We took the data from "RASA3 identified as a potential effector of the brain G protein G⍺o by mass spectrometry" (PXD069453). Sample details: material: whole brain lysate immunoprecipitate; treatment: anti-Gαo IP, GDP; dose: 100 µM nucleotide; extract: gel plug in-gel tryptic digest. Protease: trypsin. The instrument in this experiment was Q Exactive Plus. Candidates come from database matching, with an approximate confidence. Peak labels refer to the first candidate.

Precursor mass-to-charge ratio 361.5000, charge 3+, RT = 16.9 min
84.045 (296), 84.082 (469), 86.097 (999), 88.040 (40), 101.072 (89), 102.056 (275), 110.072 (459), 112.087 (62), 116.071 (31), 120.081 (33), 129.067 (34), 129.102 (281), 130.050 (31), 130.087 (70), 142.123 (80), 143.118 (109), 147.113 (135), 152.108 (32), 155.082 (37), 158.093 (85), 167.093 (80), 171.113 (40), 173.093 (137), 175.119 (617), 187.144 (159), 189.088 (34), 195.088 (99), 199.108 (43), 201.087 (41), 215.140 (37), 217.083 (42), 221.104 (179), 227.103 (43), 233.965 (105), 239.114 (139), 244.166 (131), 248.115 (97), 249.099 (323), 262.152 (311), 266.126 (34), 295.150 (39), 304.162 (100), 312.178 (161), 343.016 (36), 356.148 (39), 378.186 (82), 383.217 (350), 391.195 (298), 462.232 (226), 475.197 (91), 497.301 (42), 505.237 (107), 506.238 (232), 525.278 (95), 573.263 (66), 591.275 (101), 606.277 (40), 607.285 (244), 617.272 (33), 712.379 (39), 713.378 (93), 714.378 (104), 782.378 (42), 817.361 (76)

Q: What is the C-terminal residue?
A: Residue: arginine (R).

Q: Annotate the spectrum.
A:
- y(1), 175.119
- H immonium, 110.072
- b(2)-NH3, 249.099
- y(3), 391.195
- E-H2O immonium, 84.045
- E immonium, 102.056
- y(4), 462.232
- y(5), 591.275
- y(2), 304.162
- b(2)-H2O, 248.115
- b(4)-NH3, 475.197
- a(1), 101.072
- y(1)-NH3, 158.093
- y(5)-H2O, 573.263
- R-NH3 immonium, 112.087
- internal PEE, 356.148
- b(2), 266.126

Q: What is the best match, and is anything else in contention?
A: QHPEEASER
Probability correct: 99%

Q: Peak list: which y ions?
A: y1, y2, y3, y4 and y5.